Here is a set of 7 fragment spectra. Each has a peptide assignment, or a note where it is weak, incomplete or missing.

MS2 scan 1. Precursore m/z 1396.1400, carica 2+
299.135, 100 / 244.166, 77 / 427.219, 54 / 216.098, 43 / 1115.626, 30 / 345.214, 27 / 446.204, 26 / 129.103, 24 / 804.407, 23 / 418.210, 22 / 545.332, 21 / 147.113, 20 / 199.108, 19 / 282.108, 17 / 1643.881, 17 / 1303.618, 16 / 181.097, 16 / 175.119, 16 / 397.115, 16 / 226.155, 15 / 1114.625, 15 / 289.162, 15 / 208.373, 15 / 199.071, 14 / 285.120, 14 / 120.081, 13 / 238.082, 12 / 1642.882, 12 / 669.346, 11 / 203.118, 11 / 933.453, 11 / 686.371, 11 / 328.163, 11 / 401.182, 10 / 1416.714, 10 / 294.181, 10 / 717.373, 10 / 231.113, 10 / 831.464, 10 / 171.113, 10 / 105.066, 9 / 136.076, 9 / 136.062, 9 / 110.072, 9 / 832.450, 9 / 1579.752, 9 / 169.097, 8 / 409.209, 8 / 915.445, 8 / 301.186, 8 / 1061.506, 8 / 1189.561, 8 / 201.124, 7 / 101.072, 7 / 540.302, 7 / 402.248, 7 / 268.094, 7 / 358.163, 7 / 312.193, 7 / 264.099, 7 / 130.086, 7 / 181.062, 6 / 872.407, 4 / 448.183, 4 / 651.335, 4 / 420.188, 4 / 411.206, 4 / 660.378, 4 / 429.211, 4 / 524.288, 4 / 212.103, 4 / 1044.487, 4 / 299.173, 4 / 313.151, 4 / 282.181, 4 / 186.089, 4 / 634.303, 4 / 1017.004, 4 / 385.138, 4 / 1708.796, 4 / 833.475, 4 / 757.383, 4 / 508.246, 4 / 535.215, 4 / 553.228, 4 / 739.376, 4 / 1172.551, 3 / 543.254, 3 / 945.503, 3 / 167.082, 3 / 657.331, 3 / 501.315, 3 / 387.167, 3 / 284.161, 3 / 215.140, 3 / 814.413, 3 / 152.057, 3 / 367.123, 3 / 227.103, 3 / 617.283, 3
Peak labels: y1 +K at 147.113 | y2 +P at 244.166 | y3 +T at 345.214 | y5 +SL at 545.332 | y7 +GD at 717.373 | y8 +S at 804.407 | y9 +E at 933.453 | y10 +Q at 1061.506 | y11 +Q at 1189.561 | y12 +N at 1303.618 | y13 +L at 1416.714 | y14 +Y at 1579.752 | y15 +E at 1708.796 | b2 +SQ at 216.098 | b3 +T[Phospho] at 397.115 | y1-18 at 129.103 | y1-17 at 130.086 | y2-18 at 226.155 | y9-18 at 915.445 | y10-17 at 1044.487 | y11-17 at 1172.551 | y18-17^2 at 1017.004 | b2-17 at 199.071 | b3-98 at 299.135 | b4-98 at 446.204 | b5-98 at 543.254 | b7-98 at 757.383 | b8-98 at 872.407 | internal-PT-28 at 171.113 | internal-PT-18 at 181.097 | internal-PT at 199.108 | internal-SL at 201.124 | internal-TL at 215.140 | internal-PTL-18 at 294.181 | internal-PTL at 312.193 | internal-DLE at 358.163 | internal-PTLD at 427.219 | internal-PTLDL at 540.302 | internal-PTLDLE at 669.346 | imm(Q) at 101.072 | imm(F) at 120.081 | imm(Y) at 136.076
Call: SQT[Phospho]FPTLDLEYLNQQESGDSLTPK [strong, 95%]
Monoisotopic mass: 2790.2637 Da
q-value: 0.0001
Protein match: HTH CENPB-type domain-containing protein (NCU00392, Q7RYR8)
Location: 408-431
Observed mass: 2790.265 Da
Order not shown by the fragments: S1-Q2, F4-L9, G18-D19, S20-L21

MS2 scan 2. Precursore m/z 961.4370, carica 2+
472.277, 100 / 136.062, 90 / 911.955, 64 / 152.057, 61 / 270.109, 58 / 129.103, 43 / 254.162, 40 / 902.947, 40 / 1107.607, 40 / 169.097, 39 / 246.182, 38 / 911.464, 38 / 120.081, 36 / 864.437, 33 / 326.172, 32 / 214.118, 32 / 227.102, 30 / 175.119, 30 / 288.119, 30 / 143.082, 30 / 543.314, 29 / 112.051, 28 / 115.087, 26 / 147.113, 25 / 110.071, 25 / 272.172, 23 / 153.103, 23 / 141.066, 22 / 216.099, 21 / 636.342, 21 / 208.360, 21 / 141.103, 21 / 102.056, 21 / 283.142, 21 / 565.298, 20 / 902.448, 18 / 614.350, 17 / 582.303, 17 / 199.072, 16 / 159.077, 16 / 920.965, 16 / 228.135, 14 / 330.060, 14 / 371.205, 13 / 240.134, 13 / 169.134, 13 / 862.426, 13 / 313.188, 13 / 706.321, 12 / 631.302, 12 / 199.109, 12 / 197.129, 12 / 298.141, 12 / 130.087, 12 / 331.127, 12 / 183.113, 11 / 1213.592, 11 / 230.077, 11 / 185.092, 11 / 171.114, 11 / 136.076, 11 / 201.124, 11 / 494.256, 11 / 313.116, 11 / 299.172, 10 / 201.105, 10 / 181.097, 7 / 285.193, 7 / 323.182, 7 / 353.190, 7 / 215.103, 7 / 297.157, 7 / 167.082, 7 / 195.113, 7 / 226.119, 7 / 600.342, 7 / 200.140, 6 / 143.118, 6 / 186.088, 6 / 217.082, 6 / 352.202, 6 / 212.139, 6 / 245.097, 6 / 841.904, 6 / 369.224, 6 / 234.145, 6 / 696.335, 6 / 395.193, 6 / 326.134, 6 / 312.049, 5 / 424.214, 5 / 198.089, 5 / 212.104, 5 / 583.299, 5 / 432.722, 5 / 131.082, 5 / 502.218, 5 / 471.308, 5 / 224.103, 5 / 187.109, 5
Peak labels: y1 +K at 147.113 | y2 +V at 246.182 | y4 +PE at 472.277 | y5 +A at 543.314 | y6 +A at 614.350 | b2 +AS at 159.077 | b3 +E at 288.119 | b5 +VD at 502.218 | y1-18 at 129.103 | y1-17 at 130.087 | y11-98 at 1107.607 | b2-18 at 141.066 | b3-18 at 270.109 | a2 at 131.082 | internal-AAP at 240.134 | internal-APE at 298.141 | internal-DNT-18 at 313.116 | internal-PVE at 326.172 | internal-DNT at 331.127 | imm(E) at 102.056
Call: ASEVDNTPVES[Phospho]VAAPEVK [strong, 85%]
Monoisotopic mass: 1920.8718 Da
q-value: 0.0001
Protein match: Uncharacterized protein (NCU01283, V5IMD1)
Location: 313-330
Observed mass: 1920.859 Da
Order not shown by the fragments: A1-S2, V4-D5, N6-V12, P15-E16

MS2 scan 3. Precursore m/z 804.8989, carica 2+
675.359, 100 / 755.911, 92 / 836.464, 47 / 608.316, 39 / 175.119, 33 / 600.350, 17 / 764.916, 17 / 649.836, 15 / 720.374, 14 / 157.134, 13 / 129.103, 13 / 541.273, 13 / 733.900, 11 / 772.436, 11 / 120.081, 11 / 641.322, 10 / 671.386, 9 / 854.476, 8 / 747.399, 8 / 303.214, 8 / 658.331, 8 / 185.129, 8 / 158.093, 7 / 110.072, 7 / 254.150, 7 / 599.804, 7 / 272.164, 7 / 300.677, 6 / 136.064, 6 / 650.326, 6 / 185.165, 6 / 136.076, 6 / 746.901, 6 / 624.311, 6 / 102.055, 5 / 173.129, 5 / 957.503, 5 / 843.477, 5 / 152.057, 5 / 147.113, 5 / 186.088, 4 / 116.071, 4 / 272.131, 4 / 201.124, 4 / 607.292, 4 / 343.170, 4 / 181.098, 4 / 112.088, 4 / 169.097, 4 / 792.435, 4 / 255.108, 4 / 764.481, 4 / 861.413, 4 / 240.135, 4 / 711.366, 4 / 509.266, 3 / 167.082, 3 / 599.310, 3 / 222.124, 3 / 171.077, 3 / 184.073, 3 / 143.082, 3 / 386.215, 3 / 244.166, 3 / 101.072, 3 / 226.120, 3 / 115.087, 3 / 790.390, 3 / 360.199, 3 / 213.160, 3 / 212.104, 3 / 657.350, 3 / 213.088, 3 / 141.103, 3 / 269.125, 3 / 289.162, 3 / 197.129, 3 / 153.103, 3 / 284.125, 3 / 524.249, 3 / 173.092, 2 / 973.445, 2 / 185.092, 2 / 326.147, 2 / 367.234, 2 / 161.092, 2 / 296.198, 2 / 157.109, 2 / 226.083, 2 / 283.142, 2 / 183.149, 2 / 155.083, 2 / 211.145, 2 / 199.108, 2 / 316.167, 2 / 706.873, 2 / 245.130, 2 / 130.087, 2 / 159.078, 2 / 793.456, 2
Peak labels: y1 +R at 175.119 | y2 +N at 289.162 | y3 +A at 360.199 | y6 +PFA at 675.359 | y7 +D at 790.390 | y9^2 +RA at 509.266 | y11^2 +PT at 608.316 | b2 +VL at 213.160 | y1-18 at 157.109 | y1-17 at 158.093 | y3-17 at 343.170 | y6-17 at 658.331 | y11-18^2 at 599.310 | y11-17^2 at 599.804 | y12-98^2 at 649.836 | b3-98 at 296.198 | b8-98 at 836.464 | a2 at 185.165 | precursor-98^2 at 755.911 | internal-AA-28 at 115.087 | internal-AA at 143.082 | internal-PT-18 at 181.098 | internal-DP-28 at 185.092 | internal-AN at 186.088 | internal-PT at 199.108 | internal-DP at 213.088 | internal-PF at 245.130 | internal-ADP at 284.125 | internal-PFA at 316.167 | internal-PTRAD at 541.273 | imm(R-17) at 112.088 | imm(F) at 120.081
Call: VLT[Phospho]PTRADPFAANR [strong, 90%]; alternatively VLTPT[Phospho]RADPFAANR [very weak, 10%]
Localization is not certain.
Monoisotopic mass: 1607.7821 Da
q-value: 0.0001
Protein match: U2 snRNP component prp10 (NCU03042, Q7SDG6)
Location: 138-151
Observed mass: 1607.783 Da
Order not shown by the fragments: V1-L2, P4-T5, R6-A7, P9-A11

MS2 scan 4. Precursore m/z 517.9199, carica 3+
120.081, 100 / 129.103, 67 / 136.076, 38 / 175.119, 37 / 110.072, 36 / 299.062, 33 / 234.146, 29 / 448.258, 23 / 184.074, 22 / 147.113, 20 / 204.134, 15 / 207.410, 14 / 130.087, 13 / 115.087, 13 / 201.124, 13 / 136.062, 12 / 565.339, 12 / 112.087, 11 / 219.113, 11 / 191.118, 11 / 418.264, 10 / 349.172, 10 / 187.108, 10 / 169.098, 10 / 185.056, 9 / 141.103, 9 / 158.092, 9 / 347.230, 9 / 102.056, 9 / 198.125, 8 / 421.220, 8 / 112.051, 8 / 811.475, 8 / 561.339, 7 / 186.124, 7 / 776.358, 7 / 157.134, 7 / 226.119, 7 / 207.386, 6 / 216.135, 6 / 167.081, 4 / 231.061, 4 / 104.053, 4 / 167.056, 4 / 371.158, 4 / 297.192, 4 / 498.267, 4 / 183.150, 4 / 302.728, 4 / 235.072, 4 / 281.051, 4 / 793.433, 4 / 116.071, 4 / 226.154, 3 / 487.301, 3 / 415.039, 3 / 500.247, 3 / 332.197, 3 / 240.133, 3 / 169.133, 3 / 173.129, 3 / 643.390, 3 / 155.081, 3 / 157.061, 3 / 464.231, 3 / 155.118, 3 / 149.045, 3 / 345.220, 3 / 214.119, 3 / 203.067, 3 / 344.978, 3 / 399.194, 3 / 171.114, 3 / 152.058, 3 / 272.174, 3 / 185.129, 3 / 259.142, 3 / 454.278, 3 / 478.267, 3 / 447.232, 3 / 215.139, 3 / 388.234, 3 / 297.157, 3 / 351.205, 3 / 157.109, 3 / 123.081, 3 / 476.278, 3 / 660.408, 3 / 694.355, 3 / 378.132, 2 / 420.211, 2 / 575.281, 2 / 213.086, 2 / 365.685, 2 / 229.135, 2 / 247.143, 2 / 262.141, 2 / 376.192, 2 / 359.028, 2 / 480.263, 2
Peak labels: y1 +K at 147.113 | y2 +S at 234.146 | y3 +L at 347.230 | y4 +A at 418.264 | y5 +F at 565.339 | y7 +DI at 793.433 | y1-18 at 129.103 | y1-17 at 130.087 | y2-18 at 216.135 | y4-17^2 at 201.124 | y6-18 at 660.408 | b2-18 at 184.074 | b2-17 at 185.056 | b4-98 at 399.194 | b5-98 at 498.267 | b6-18^2 at 371.158 | b7-98 at 776.358 | internal-IFA at 332.197 | imm(F) at 120.081 | imm(Y) at 136.076
Call: SNS[Phospho]KVYDIFALSK [weak, 45%]; alternatively S[Phospho]NSKVYDIFALSK [very weak, 35%]; alternatively SNSKVY[Phospho]DIFALSK [very weak, 15%]
Localization is not certain.
Protein match: Stress activated MAP kinase interacting protein Sin1 (NCU00324, Q7RZP0)
Location: 476-488
Observed mass: 1550.738 Da

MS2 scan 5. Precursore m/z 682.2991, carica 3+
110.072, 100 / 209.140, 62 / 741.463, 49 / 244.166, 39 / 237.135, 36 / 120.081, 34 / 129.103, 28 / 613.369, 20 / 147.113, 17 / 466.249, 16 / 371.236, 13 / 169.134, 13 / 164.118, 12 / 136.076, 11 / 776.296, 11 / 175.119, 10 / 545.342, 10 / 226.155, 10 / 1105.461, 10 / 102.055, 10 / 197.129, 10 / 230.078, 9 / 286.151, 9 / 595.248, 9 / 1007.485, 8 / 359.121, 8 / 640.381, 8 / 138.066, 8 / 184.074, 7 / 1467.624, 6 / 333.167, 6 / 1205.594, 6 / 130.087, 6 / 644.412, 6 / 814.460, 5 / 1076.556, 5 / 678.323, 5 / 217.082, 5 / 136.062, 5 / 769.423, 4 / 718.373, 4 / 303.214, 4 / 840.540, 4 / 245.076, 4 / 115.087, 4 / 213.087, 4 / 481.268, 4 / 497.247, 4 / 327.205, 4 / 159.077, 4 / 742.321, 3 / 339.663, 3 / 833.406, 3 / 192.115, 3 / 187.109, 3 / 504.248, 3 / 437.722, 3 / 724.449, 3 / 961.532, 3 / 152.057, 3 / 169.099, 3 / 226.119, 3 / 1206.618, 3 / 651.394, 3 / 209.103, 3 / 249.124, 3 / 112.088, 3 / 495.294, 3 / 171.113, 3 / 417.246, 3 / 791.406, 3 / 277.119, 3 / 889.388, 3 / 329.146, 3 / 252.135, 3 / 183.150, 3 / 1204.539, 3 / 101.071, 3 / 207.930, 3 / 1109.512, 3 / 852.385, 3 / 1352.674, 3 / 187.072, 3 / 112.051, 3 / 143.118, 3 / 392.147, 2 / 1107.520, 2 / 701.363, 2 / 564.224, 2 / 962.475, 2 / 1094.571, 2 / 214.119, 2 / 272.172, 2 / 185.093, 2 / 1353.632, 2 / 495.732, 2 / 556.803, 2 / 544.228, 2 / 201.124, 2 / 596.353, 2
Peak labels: y1 +K at 147.113 | y2 +P at 244.166 | b2 +HV at 237.135 | b5 +NDE at 595.248 | b6 +F at 742.321 | y1-18 at 129.103 | y1-17 at 130.087 | y2-18 at 226.155 | y3-98 at 327.205 | y5-98 at 495.294 | y6-98 at 651.394 | y7-98 at 814.460 | y8-98 at 961.532 | y8-98^2 at 481.268 | y9-98 at 1076.556 | y10-98 at 1205.594 | y11-98 at 1352.674 | b3-18 at 333.167 | b14-98^2 at 852.385 | a2 at 209.140 | internal-PA at 169.099 | internal-VN at 214.119 | internal-DE-28 at 217.082 | internal-ND at 230.078 | internal-DE at 245.076 | internal-EF-28 at 249.124 | internal-EF at 277.119 | internal-VND at 329.146 | internal-NDE at 359.121 | internal-DEF at 392.147 | imm(E) at 102.055 | imm(H) at 110.072 | imm(R-17) at 112.088 | imm(F) at 120.081 | imm(Y) at 136.076
Call: HVNDEFEDFYRPAT[Phospho]PK [very strong, 99%]
Monoisotopic mass: 2043.8728 Da
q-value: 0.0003
Protein match: Involucrin repeat protein (NCU02793, V5IRA6)
Location: 9086-9101
Observed mass: 2043.875 Da
Order not shown by the fragments: H1-V2, N3-E5, E7-T14

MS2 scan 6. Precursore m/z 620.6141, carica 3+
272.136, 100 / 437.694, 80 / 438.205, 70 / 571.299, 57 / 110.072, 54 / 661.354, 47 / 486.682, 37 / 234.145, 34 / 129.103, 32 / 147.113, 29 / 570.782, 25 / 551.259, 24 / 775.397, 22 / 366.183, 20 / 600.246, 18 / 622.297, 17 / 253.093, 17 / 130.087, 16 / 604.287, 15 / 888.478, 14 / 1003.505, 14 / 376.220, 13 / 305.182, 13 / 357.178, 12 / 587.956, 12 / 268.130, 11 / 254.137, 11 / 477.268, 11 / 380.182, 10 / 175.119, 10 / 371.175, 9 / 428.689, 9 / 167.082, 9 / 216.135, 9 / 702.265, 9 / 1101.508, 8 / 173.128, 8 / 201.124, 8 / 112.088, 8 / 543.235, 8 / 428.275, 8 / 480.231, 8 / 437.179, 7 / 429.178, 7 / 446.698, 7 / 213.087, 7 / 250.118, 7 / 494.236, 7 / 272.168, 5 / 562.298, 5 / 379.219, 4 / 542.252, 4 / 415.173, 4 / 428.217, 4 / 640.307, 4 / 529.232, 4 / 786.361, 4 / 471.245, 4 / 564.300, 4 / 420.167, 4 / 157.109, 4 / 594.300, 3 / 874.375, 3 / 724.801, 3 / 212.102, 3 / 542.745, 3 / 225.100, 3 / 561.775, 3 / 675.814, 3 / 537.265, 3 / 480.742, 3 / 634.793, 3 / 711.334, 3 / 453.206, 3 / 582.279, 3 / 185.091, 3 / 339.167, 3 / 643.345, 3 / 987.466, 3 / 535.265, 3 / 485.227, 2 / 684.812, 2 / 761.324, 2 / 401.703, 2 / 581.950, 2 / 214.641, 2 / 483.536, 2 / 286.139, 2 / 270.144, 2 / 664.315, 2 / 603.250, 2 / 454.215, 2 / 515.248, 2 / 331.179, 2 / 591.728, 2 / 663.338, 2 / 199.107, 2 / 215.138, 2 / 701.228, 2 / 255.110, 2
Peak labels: y1 +K at 147.113 | y2 +S at 234.145 | y3 +A at 305.182 | y4 +A at 376.220 | y5 +T at 477.268 | y6 +S at 564.300 | y7 +P at 661.354 | y7^2 at 331.179 | y8 +N at 775.397 | y9 +I at 888.478 | y10 +D at 1003.505 | y11^2 +H at 570.782 | b2 +RD at 272.136 | b8^2 at 486.682 | b10^2 +IN at 600.246 | y1-18 at 129.103 | y1-17 at 130.087 | y2-18 at 216.135 | y7-18 at 643.345 | y11-18^2 at 561.775 | b2-17 at 255.110 | b4-98 at 438.205 | b5-98 at 535.265 | b6-98 at 622.297 | b6-18 at 702.265 | b7-98^2 at 380.182 | b7-18^2 at 420.167 | b8-98 at 874.375 | b8-98^2 at 437.694 | b9-98 at 987.466 | b9-98^2 at 494.236 | b10-98 at 1101.508 | b10-98^2 at 551.259 | b10-17^2 at 591.728 | precursor-98^3 at 587.956 | internal-PS-18 at 167.082 | internal-PS at 185.091 | internal-NP at 212.102 | internal-DP at 213.087 | internal-SH at 225.100 | internal-HD at 253.093 | internal-PST-18 at 268.130 | internal-PST at 286.139 | internal-PSTA at 357.178 | internal-PSTAA at 428.217 | internal-PSHD at 437.179 | internal-SHDI at 453.206 | internal-PSTAAS at 515.248 | internal-PS[Phospho]PSHD at 701.228 | imm(H) at 110.072 | imm(R-17) at 112.088
Call: RDPS[Phospho]PSHDINPSTAASK [very strong, 98%]
Monoisotopic mass: 1858.8211 Da
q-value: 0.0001
Protein match: DUF1770-domain-containing protein (NCU00411, Q7RYQ0)
Location: 20-36
Observed mass: 1858.820 Da
Order not shown by the fragments: R1-D2, P3-S6

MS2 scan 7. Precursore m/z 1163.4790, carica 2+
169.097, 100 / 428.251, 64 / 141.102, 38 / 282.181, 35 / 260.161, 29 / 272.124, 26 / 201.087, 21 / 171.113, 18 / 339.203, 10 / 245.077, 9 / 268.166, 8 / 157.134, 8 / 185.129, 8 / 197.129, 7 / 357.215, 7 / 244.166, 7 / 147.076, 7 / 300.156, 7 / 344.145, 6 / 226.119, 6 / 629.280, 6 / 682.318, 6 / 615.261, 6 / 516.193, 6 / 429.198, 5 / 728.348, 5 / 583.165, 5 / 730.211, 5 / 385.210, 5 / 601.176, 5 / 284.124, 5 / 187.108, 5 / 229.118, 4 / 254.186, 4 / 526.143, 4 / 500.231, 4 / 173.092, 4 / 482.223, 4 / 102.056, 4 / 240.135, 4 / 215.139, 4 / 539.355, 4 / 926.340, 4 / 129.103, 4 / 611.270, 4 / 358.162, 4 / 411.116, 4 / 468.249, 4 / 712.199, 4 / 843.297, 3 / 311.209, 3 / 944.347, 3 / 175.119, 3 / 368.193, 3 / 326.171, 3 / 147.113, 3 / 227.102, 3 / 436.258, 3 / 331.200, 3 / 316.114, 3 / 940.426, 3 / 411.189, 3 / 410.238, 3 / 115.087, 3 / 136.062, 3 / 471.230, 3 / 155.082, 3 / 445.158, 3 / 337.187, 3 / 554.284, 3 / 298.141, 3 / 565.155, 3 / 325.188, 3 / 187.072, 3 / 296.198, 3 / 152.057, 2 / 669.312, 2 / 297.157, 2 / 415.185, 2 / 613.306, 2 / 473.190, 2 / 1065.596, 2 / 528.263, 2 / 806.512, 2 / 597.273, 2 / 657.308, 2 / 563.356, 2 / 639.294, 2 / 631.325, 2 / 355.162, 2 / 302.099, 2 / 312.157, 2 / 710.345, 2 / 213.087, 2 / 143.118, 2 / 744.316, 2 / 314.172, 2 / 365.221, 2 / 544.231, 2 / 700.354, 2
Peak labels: y2 +GA at 147.076 | y3 +L at 260.161 | y4 +A at 331.200 | y5 +P at 428.251 | b2 +AE at 201.087 | b3 +A at 272.124 | b4 +I at 385.210 | b5 +D at 500.231 | b6 +E at 629.280 | b7 +V at 728.348 | b5-18 at 482.223 | b6-18 at 611.270 | b7-18 at 710.345 | b9-18 at 940.426 | a2 at 173.092 | a4 at 357.215 | a7 at 700.354 | internal-PAL at 282.181 | internal-GEP at 284.124 | internal-EPA at 298.141 | internal-AID at 300.156 | internal-DGE at 302.099 | internal-EAI at 314.172 | internal-PALG at 339.203 | internal-DEV at 344.145 | internal-GEPA at 355.162 | internal-IDE at 358.162 | internal-EAID at 429.198 | internal-DEVE at 473.190 | imm(E) at 102.056
Call: AEAIDEVETLES[Phospho]DDDGEPALGA [moderate, 75%]; alternatively AEAIDEVET[Phospho]LESDDDGEPALGA [very weak, 15%]
Localization is not certain.
Protein match: Cysteine protease 1 (cpr-1, Q7S3X7)
Location: 485-506
Observed mass: 2324.943 Da

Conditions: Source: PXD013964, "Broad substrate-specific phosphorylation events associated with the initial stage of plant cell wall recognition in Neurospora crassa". Species: Neurospora crassa. Protease used: trypsin. Mass spectrometer: Q Exactive.